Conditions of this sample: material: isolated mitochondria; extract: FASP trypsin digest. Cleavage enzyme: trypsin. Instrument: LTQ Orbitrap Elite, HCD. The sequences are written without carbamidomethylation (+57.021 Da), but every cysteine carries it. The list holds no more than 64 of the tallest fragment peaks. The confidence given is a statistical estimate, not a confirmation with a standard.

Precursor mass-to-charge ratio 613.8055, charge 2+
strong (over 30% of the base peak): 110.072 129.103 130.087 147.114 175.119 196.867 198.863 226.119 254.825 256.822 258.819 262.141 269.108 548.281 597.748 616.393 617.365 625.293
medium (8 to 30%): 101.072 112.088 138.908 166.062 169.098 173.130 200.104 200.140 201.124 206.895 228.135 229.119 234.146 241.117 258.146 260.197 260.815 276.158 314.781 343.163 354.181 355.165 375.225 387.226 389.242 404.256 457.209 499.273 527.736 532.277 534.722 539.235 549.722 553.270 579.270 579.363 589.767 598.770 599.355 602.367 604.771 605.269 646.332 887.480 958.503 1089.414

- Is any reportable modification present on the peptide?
  No, none to report.

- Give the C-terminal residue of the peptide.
  K (lysine).

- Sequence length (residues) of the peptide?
  The peptide has 11 residues.

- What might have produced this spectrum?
  MHANQLQAADK (0.98)

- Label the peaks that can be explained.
  imm Q (101.072), imm H (110.072), y(1)-H2O (129.103), y(1)-NH3 (130.087), y(1) (147.114), y(2) (262.141), b(2) (269.108), y(5) (532.277), y(10) 2+ (548.281), y(9) (958.503)